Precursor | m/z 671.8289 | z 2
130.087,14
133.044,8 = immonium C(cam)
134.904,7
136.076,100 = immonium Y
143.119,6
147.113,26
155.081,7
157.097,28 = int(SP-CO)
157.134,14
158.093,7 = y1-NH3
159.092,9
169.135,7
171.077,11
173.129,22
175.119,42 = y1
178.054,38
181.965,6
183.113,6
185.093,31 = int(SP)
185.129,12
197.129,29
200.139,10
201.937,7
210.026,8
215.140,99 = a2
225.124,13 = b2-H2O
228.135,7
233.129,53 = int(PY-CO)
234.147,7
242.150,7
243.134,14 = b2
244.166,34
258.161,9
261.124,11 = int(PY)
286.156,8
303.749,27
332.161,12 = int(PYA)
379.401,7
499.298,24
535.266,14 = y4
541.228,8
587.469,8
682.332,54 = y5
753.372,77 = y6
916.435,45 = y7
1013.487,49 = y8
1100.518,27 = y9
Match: EISPYAFSC[Carbamidomethyl]IR
Conf.: confident, 99%
Calculated mass: 1341.6387 Da; Mass error: +3.4 ppm; Intensity explained: 64%; Protein: Extracellular matrix protein 2 (ECM2, A0A9L0T2T3); Location: 739-749; Protein's organism: Equus caballus; Measured neutral mass: 1341.643 Da

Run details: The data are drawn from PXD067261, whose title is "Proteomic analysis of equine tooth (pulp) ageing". Source organism: Equus caballus. Recorded for this sample: material: dental pulp of cheek tooth; extract: guanidine hydrochloride extract. Digestion: trypsin. The mass spectrometer was Q Exactive HF.